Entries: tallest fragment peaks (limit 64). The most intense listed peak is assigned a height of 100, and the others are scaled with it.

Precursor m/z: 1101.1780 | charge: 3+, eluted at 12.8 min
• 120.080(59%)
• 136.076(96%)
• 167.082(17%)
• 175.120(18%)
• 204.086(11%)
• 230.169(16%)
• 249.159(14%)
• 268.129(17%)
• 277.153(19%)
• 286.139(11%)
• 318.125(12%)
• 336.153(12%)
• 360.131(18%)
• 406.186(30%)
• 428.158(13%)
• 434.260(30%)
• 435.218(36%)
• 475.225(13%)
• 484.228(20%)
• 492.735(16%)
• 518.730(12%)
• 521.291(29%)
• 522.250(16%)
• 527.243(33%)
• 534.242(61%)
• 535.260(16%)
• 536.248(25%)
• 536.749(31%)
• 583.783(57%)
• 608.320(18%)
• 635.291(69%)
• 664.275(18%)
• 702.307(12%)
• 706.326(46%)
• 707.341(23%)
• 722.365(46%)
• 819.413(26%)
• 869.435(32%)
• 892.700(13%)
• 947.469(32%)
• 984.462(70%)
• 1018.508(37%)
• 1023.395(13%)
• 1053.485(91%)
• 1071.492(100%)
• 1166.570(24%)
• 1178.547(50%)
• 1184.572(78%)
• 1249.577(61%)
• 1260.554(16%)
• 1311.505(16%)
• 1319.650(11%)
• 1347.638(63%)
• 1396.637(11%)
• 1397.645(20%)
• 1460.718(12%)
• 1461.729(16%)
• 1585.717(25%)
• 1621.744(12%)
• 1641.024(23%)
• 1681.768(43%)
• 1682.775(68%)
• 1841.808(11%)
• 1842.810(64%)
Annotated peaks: y1+ +R at 175.120, y3+ +AC(cam) at 406.186, y5+ +GA at 534.242, y6+ +T at 635.291, y7+ +A at 706.326, y8+ +L at 819.413, y9+ +Q at 947.469, y10+ +A at 1018.508, y11+ +C(cam) at 1178.547, y12+ +A at 1249.577, y13+ +F at 1396.637, y16+ +PST at 1681.768, y17+ +C(cam) at 1841.808, b1+ +(tmtpro)-E at 434.260, b2+ +S at 521.291, b3+ +S at 608.320, b4+ +N at 722.365, b5+ +F at 869.435, b6+ +D at 984.462, b7+ +S at 1071.492, b8+ +I at 1184.572, b9+ +Y at 1347.638, b10+ +I at 1460.718, y2-NH3+ at 318.125, b7-H2O+ at 1053.485, b8-H2O+ at 1166.570, a9+ at 1319.650, internal-IY-CO at 249.159, internal-PST-H2O at 268.129, internal-IY at 277.153, internal-PST at 286.139, internal-STF at 336.153, internal-C(cam)AQ at 360.131, internal-PSTFAC(cam) at 664.275, imm F at 120.080, imm Y at 136.076, b10+ 13C at 1461.729, y16+ 13C at 1682.775
Putative IDs:
1. (tmtpro)-ESSNFDSIYIC(cam)PSTFAC(cam)AQLATGAAC(cam)R | 99%
Monoisotopic mass: 3300.5174 Da
Explained intensity: 72%
Organism: Homo sapiens
Observed mass: 3300.512 Da

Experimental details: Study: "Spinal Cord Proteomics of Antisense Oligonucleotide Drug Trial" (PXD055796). The specimen is from Homo sapiens. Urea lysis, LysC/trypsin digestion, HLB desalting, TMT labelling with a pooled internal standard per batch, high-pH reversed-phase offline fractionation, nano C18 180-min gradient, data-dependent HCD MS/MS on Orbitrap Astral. The sample: run type: fraction series; material: spinal cord tissue; extract: high-pH reversed-phase peptide fraction; fraction: 86. Cleavage enzyme: trypsin. Note that the data were acquired on Orbitrap Astral with HCD fragmentation.